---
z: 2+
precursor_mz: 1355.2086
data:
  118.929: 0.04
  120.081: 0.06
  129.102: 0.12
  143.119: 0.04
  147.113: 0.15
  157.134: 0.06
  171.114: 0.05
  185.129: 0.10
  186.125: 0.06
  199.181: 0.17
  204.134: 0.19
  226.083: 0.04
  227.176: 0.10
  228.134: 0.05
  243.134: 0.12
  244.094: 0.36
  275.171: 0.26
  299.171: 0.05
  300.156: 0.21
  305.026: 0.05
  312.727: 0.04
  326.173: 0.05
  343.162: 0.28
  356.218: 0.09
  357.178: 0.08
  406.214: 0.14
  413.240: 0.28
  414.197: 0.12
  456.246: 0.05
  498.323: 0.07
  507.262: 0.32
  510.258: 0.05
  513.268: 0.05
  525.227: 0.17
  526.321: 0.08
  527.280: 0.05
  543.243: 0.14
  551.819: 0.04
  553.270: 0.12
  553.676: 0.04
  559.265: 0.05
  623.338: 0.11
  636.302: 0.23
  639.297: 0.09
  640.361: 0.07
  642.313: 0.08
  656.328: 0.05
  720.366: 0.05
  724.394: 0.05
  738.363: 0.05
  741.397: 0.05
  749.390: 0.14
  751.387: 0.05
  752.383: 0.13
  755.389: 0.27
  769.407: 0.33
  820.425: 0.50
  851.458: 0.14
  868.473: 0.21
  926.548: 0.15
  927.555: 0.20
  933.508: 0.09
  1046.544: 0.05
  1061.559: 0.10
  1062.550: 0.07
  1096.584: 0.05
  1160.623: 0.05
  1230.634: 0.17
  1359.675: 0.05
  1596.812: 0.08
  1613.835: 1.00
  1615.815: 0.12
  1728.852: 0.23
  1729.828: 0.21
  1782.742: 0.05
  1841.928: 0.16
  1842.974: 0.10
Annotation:
147.113  y1 +K
204.134  y2 +G
275.171  y3 +A
406.214  y4 +M
507.262  y5 +T
636.302  y6 +E
749.390  y7 +L
820.425  y8 +A
933.508  y9 +I
1061.559  y10 +Q
1160.623  y11 +V
1613.835  y15
1728.852  y16 +D
1841.928  y17 +I
227.176  b2 +II
356.218  b3 +E
413.240  b4 +G
526.321  b5 +L
640.361  b6 +N
769.407  b7 +E
868.473  b8 +V
1096.584  b10 +ID
129.102  y1-18
186.125  y2-18
1596.812  y15-17
623.338  b6-17
751.387  b7-18
752.383  b7-17
851.458  b8-17
199.181  a2
143.119  GL-28 internal
157.134  IA-28 internal
171.114  GL internal
185.129  IA internal
226.083  NE-18 internal
228.134  LN internal
243.134  IE internal
244.094  NE internal
300.156  IEG internal
326.173  IDP internal
343.162  NEV internal
357.178  LNE internal
414.197  EGLN internal
456.246  LNEV internal
553.270  PNQNV internal
What it could be: {"IIEGLNEVIDPNQNVQIALETMAGK": "99%"}
PTMs: none; Elemental formula: C117H197N31O40S; Error: -1.0 ppm; Bonds covered: 20 of 24; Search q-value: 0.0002; Species: Bacillus subtilis; Order not fixed by the main ion series: P11-N14

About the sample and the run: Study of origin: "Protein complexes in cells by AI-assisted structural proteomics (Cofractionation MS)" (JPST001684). This sample is of Bacillus subtilis subsp. subtilis str. 168 origin. Experimental condition: strain: 168. Peptides were produced with trypsin as the protease. Which instrument? Q Exactive.